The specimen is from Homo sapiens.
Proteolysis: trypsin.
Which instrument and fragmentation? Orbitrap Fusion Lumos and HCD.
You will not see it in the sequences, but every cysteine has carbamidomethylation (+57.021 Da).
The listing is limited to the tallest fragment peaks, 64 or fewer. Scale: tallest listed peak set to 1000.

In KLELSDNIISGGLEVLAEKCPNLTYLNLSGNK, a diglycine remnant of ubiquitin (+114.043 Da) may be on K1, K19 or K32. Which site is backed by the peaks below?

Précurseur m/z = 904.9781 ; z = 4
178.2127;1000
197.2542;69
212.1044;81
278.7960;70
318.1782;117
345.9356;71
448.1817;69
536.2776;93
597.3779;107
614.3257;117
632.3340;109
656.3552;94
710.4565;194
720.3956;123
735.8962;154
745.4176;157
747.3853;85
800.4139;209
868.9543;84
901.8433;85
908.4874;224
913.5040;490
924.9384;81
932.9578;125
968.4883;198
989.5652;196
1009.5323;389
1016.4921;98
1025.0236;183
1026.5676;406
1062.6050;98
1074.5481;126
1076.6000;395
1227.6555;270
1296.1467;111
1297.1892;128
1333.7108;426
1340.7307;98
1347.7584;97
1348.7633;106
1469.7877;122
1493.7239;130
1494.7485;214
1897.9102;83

The position is K19, as in KLELSDNIISGGLEVLAEK[GG]CPNLTYLNLSGNK. The assignment to K19 agrees with y8 at 908.4874, y9 at 1009.5323 and y12 at 1333.7108, while the assignment to K32 does not. There is a fit between b8 at 913.5040, y16²⁺ at 968.4883 and b9 at 1026.5676 and K19, and none between b8 at 913.5040, y16²⁺ at 968.4883 and b9 at 1026.5676 and K1.

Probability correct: 0.99
Labelled peaks:
m/z 318.1782: y3 +GNK
m/z 632.3340: y6 +NLS
m/z 745.4176: y7 +L
m/z 908.4874: y8 +Y
m/z 1009.5323: y9 +T
m/z 1333.7108: y12 +PNL
m/z 1493.7239: y13 +C
m/z 747.3853: y13²⁺
m/z 932.9578: y15²⁺ +EK[GG]
m/z 968.4883: y16²⁺ +A
m/z 1025.0236: y17²⁺ +L
m/z 1074.5481: y18²⁺ +V
m/z 1296.1467: y23²⁺
m/z 800.4139: b7
m/z 913.5040: b8 +I
m/z 1026.5676: b9 +I
m/z 1227.6555: b12 +SGG
m/z 614.3257: b12²⁺
m/z 1340.7307: b13 +L
m/z 1469.7877: b14 +E
m/z 1016.4921: y17-NH3²⁺
m/z 212.1044: int PN